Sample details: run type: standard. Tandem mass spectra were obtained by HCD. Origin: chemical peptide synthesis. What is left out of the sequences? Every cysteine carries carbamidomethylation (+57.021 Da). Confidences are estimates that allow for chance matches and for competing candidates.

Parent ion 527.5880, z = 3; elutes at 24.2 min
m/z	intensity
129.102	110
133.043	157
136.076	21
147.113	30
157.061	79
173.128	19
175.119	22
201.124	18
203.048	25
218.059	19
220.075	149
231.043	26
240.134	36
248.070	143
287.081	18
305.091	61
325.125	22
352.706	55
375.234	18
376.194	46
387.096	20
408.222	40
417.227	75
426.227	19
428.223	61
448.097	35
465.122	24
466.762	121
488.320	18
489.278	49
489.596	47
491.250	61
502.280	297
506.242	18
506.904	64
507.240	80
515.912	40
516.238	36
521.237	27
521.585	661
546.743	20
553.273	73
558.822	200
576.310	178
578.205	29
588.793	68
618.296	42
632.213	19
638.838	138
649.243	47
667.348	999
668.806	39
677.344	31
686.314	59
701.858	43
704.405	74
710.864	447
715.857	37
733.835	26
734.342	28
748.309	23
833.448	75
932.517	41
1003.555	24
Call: CSGCIAVEKSLNSR [near certain, 99%]
Chemical formula: C62H109N21O23S2 | Monoisotopic mass: 1579.7447 Da | Share of listed intensity explained: 77% | Bonds covered: 12 of 13 | Neutral mass: 1579.742 Da
Fragment annotation:
m/z 133.043: a1
m/z 173.128: internal SL-CO
m/z 175.119: y1
m/z 201.124: internal SL
m/z 218.059: internal GC
m/z 220.075: a2
m/z 248.070: b2
m/z 287.081: b3-H2O
m/z 305.091: b3
m/z 352.706: y6^2
m/z 376.194: y3
m/z 408.222: y7-H2O^2
m/z 417.227: y7^2
m/z 426.227: y11^3
m/z 465.122: b4
m/z 466.762: y8^2
m/z 489.278: y4
m/z 502.280: y9^2
m/z 521.585: p-H2O^3
m/z 546.743: b10^2
m/z 558.822: y10^2
m/z 576.310: y5
m/z 578.205: b5
m/z 638.838: y11^2
m/z 649.243: b6
m/z 667.348: y12^2
m/z 701.858: y13-H2O^2
m/z 704.405: y6
m/z 710.864: y13^2
m/z 748.309: b7
m/z 833.448: y7
m/z 932.517: y8
m/z 1003.555: y9